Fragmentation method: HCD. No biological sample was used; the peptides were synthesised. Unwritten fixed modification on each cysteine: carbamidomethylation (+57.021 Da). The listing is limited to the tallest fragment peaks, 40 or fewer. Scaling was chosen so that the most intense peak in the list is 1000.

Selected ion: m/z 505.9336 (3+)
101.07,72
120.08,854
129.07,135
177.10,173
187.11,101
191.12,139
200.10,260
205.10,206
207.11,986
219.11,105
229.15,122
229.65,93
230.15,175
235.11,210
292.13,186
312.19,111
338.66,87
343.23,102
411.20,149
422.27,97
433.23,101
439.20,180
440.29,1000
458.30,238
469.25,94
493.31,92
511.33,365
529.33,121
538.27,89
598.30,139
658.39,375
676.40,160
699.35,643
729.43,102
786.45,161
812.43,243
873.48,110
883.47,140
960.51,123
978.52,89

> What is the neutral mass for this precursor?
First m/z − 1.00728, then × 3: 1514.779 Da.

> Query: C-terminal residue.
That is lysine (K).

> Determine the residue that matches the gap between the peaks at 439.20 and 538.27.
A residue mass of 99.07, that of valine (V), matches the observed gap of 99.07.

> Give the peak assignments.
101.07 = int GA-CO | 120.08 = imm F | 129.07 = int GA | 177.10 = int FG-CO | 187.11 = int VS | 191.12 = int AF-CO | 205.10 = int FG | 207.11 = a2 | 219.11 = int AF | 229.65 = y4^2 | 230.15 = y2-H2O | 235.11 = b2 | 292.13 = b3 | 312.19 = int PLT | 343.23 = y3-H2O | 411.20 = a4 | 439.20 = b4 | 440.29 = y4-H2O | 458.30 = y4 | 511.33 = y5-H2O | 529.33 = y5 | 538.27 = b5 | 658.39 = y6-H2O | 676.40 = y6 | 729.43 = y7-H2O | 786.45 = y8-H2O | 873.48 = y9-H2O | 960.51 = y10-H2O | 978.52 = y10

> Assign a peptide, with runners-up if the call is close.
1. SFGFVSSGAFAPLTK	near certain

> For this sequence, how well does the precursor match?
Compared with the calculated m/z (505.9329), the error amounts to +1.3 ppm.

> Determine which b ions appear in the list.
b2, b3, b4 and b5.

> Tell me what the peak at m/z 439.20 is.
The peak at m/z 439.20 is the ion b4, which here means the first 4 residues (SFGF), charge 1+.